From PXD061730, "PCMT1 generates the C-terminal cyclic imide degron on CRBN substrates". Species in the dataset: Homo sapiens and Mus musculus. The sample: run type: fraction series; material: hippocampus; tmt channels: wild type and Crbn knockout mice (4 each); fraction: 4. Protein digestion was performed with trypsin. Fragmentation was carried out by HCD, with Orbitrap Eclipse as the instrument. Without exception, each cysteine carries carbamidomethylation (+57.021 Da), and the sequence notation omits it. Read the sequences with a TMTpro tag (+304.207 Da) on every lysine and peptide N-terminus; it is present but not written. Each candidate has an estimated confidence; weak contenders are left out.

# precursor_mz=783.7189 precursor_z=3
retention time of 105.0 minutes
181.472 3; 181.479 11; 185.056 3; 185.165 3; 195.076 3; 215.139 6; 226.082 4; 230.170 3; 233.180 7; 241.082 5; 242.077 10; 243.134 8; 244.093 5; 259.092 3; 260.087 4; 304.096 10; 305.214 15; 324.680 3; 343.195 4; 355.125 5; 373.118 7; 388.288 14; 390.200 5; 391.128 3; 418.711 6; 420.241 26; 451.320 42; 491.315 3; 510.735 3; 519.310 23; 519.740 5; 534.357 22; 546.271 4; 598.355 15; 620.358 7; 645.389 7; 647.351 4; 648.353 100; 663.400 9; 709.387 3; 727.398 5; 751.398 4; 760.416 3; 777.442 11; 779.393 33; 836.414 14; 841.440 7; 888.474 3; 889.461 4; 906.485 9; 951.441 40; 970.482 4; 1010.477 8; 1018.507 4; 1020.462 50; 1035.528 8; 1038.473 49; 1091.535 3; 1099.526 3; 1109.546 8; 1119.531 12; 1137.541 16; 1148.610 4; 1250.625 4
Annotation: 451.320: y1 +K | 598.355: y2 +M[Oxidation] | 727.398: y3 +E | 841.440: y4 +N | 970.482: y5 +E | 1099.526: y6 +E | 420.241: b1 +D | 519.310: b2 +V | 648.353: b3 +E | 779.393: b4 +M | 836.414: b5 +G | 951.441: b6 +N[Deamidated] | 1038.473: b7 +S | 1137.541: b8 +V | 1250.625: b9 +I | 534.357: y2-CH4SO | 663.400: y3-CH4SO | 709.387: y3-H2O | 777.442: y4-CH4SO | 906.485: y5-CH4SO | 1035.528: y6-CH4SO | 1148.610: y7-CH4SO | 1020.462: b7-H2O | 1119.531: b8-H2O | 491.315: a2 | 620.358: a3 | 751.398: a4 | 1010.477: a7 | 1109.546: a8 | 215.139: int. IE-CO | 226.082: int. EN-H2O | 241.082: int. EE-H2O | 242.077: int. GN[Deamidated]S-H2O | 243.134: int. IE | 244.093: int. EN | 259.092: int. EE | 260.087: int. GN[Deamidated]S | 304.096: int. MGN[Deamidated] | 373.118: int. NEM[Oxidation]-H2O | 391.128: int. NEM[Oxidation] | 305.214: whole tag
Peptide call: DVEMGN[Deamidated]SVIEENEM[Oxidation]K, firm, 99%
PTMs: deamidation on N6 and oxidation on M14
Calculated mass: 2348.1373 Da
Precursor error: -1.0 ppm
Matched intensity: 85%
Cleavages seen: 14 of 14
Measured neutral mass: 2348.135 Da